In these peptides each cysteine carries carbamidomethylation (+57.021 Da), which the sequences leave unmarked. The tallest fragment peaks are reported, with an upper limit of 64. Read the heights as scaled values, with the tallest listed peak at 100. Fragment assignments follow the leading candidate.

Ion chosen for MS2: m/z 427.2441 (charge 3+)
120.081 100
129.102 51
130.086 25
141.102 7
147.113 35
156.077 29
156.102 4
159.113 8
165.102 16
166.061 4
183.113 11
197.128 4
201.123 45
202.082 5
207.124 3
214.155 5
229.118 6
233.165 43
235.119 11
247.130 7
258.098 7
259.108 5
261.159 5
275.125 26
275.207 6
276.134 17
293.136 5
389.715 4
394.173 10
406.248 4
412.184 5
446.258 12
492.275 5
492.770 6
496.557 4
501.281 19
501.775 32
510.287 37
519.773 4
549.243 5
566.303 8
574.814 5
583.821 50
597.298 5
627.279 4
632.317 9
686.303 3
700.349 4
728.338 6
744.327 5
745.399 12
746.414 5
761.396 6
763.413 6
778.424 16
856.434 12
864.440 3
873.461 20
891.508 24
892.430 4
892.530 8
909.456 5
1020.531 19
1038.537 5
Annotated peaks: 147.113 y(1), 275.207 y(2), 406.248 y(3), 778.424 y(6), 389.715 y(6)^2+, 891.508 y(7), 446.258 y(7)^2+, 510.287 y(8)^2+, 583.821 y(9)^2+, 261.159 b(2), 129.102 y(1)-H2O, 130.086 y(1)-NH3, 761.396 y(6)-NH3, 501.281 y(8)-H2O^2+, 501.775 y(8)-NH3^2+, 574.814 y(9)-H2O^2+, 233.165 a(2), 183.113 LS-H2O internal, 201.123 LS internal, 276.134 FQ internal, 120.081 immonium F
Proposed peptide: LFQLSREMKK
Est. probability: 98%
Modifications: none | Formula: C57H98N16O15S | Intensity explained: 62% | From protein: Eukaryotic translation initiation factor 3 subunit A (LOC113502878, A0A7E5WI27) | Species: Trichoplusia ni | Measured neutral mass: 1278.710 Da

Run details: The analysed material came from Trichoplusia ni. Sample details: strain: High Five cells; material: purified recombinant human UBR4/KCMF1/CALM1 complex with copurified insect proteins; extract: HisTrap affinity and size-exclusion purification. Digestion was done with trypsin. Measured on Orbitrap Exploris 480 (HCD).